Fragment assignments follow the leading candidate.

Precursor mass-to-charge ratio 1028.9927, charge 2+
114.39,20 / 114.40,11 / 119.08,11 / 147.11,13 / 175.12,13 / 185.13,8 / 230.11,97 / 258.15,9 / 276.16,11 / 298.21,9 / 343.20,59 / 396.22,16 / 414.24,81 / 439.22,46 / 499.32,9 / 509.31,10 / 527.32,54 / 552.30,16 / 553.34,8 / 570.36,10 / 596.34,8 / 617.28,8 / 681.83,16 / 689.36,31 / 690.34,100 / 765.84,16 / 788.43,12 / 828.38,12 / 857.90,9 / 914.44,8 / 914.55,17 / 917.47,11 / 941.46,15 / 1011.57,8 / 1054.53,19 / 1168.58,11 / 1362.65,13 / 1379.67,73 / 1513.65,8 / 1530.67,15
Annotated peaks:
y1 +K: 147.11
y2 +E: 276.16
y3 +Y: 439.22
y4 +I: 552.30
y5 +H: 689.36
y6 +V: 788.43
y7 +E: 917.47
y8 +H: 1054.53
y9 +N: 1168.58
y11 +PN: 1379.67
y11(2+): 690.34
y12 +C(triox): 1530.67
y12(2+): 765.84
y14(2+) +AI: 857.90
y15(2+) +I: 914.44
b2 +TQ: 230.11
b3 +I: 343.20
b4 +A: 414.24
b5 +I: 527.32
y2-H2O: 258.15
y11-NH3: 1362.65
y11-NH3(2+): 681.83
y12-NH3: 1513.65
b4-H2O: 396.22
b5-H2O: 509.31
a5: 499.32
internal IA: 185.13
internal IAI: 298.21
Candidate: TQIAIC(triox)PNNHEVHIYEK [0.90]
Mods: trioxidation on C6
Theoretical neutral mass: 2055.9684 Da
Cleavages seen: 14 of 16
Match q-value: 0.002
Neutral mass: 2055.971 Da
Residues the ladder does not order: T1-Q2, P7-N8

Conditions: Species of origin: Mus musculus. Recorded for this sample: strain: T. gondii ME49 expressing GFP and luciferase; material: bone marrow-derived dendritic cells; treatment: Toxoplasma gondii infection; time: 2 h post-infection. Proteins were subjected to digestion with trypsin. These are HCD spectra acquired on Q Exactive HF.